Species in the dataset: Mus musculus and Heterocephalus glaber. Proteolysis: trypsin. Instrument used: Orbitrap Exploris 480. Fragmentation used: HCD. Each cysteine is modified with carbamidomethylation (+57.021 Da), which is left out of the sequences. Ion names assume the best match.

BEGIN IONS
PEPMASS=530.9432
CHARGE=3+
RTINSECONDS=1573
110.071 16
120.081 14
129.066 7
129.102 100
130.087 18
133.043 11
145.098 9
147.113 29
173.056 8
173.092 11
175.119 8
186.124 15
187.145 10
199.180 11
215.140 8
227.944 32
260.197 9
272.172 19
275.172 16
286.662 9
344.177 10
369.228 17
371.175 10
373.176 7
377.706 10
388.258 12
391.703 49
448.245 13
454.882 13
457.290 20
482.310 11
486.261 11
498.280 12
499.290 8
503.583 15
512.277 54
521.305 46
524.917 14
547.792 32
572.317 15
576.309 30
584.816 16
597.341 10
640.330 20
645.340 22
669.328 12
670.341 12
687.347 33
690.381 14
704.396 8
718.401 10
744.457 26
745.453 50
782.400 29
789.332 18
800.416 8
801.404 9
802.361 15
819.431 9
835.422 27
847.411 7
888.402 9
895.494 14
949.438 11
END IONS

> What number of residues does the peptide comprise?
A total of 14 residues.

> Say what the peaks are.
175.119	y1
272.172	y2
457.290	y4
572.317	y5
286.662	y5++
687.347	y6
344.177	y6++
802.361	y7
949.438	y8
215.140	b2
669.328	y6-H2O
187.145	a2
120.081	Imm-F

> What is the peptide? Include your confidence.
LTAKEVFDN[Deamidated]DGKPR
Estimated confidence: 99%
Other candidates: none found

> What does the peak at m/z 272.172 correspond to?
m/z 272.172 is y2: the last 2 residues (PR), charge 1+.

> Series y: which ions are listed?
y1, y2, y4, y5, y6, y7 and y8.

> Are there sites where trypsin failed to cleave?
The sequence shows 1: after K4.

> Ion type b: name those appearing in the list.
b2.